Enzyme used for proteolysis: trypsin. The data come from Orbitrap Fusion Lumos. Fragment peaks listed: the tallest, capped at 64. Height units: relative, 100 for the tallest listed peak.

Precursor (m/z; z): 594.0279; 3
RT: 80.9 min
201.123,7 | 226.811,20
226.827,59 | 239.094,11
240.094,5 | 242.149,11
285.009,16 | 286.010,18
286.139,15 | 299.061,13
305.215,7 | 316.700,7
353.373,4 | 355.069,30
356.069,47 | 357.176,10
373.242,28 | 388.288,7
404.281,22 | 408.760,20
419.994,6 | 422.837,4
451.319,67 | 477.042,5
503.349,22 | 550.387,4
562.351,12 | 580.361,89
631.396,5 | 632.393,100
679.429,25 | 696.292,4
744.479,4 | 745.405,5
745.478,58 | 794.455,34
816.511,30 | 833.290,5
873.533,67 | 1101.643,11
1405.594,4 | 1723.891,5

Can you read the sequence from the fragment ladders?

A precursor at m/z 594.0279 with charge 3+ means a neutral mass of 1779.062 Da.

y ions: C-terminus first, starting mass water plus a proton (19.018):
y1 451.319: +432.301 = K(+304.21)
y2 580.361: +129.042 = E
y3 679.429: +99.068 = V
y4 794.455: +115.026 = D
Subtract the last y ion from the whole peptide (MH+): 985.61 = a stretch of undetermined residues

The b series goes from the N-terminus, and its starting value is a proton (1.007):
b1 404.281: +403.274 = V with the terminal +304.21
b2 503.349: +99.068 = V
b3 632.393: +129.044 = E
b4 745.478: +113.085 = L/I
b5 816.511: +71.033 = A
b6 873.533: +57.022 = G
b8 1101.643: +228.110 = a mass that would fit D + L/I, or E + V, or M + P
Between the last b ion and the whole peptide (MH+ - H2O): 660.42 = a stretch of undetermined residues

b 873.533 plus y 794.455 differs from the neutral mass plus two protons by 113.09 = L/I

The matched sequence, [TMTpro]-VVELAGLDVEK[TMTpro], has a theoretical mass of 1779.064 Da. The ladders do not distinguish L from I.

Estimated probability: 99%
Assigned peaks:
| m/z | ion |
|---|---|
| 451.319 | y(1) +K[TMTpro] |
| 580.361 | y(2) +E |
| 679.429 | y(3) +V |
| 794.455 | y(4) +D |
| 404.281 | b(1) +[TMTpro]-V |
| 503.349 | b(2) +V |
| 632.393 | b(3) +E |
| 745.478 | b(4) +L |
| 816.511 | b(5) +A |
| 873.533 | b(6) +G |
| 1101.643 | b(8) +LD |
| 562.351 | y(2)-H2O |
| 242.149 | LAG internal |
| 286.139 | GLD internal |
| 357.176 | AGLD internal |
| 305.215 | tag ion |